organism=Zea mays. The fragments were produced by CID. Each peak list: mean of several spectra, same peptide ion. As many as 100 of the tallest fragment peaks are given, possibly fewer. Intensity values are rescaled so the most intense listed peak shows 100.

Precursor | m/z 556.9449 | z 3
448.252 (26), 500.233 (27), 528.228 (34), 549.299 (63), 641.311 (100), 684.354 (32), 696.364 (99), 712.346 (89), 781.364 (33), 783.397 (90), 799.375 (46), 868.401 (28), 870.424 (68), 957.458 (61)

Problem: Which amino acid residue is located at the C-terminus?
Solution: The residue is lysine (K).

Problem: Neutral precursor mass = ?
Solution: Evaluating 3 × (m/z − 1.00728) gives 1667.813 Da.

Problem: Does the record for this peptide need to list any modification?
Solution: None.

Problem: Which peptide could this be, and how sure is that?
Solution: FHGWLASSSFTVAMK (confidence 99%)

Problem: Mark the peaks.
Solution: 448.252 y4 | 500.233 a4 | 528.228 b4 | 549.299 y5 | 641.311 b5 | 684.354 a6 | 696.364 y6 | 712.346 b6 | 781.364 b7-H2O | 783.397 y7 | 799.375 b7 | 868.401 b8-H2O | 870.424 y8 | 957.458 y9

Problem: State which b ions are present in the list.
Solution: b4, b5, b6 and b7.

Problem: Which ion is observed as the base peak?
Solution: The m/z 641.311 peak is b5, meaning the first 5 residues (FHGWL), charge 1+.

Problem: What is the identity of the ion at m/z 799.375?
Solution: The annotation at m/z 799.375 is b7, which stands for the first 7 residues (FHGWLAS), charge 1+.

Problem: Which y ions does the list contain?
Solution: y4, y5, y6, y7, y8 and y9.